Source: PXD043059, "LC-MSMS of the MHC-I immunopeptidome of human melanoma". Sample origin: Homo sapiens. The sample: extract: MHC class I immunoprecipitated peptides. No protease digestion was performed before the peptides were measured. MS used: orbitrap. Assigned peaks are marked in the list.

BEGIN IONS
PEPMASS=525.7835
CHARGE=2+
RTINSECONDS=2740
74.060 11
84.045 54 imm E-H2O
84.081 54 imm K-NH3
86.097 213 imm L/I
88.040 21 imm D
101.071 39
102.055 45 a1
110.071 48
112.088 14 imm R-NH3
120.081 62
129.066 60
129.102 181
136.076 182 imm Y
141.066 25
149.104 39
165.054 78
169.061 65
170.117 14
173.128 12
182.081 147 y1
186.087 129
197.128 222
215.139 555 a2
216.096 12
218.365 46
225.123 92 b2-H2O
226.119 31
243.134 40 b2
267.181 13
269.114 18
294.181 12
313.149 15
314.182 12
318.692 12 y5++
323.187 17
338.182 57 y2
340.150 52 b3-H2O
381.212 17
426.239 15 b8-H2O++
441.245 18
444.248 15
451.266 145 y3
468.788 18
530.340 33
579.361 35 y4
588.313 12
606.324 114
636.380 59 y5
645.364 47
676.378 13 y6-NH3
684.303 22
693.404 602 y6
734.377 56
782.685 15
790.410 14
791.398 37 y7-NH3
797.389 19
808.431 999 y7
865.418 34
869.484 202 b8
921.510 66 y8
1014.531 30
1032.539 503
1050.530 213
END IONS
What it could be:
- EIDGGKLRY (prob. 99%)
PTMs: none | Theoretical neutral mass: 1049.5506 Da | Explained intensity: 61% | Backbone bonds with an ion: 8 of 8 | Order taken from the database: none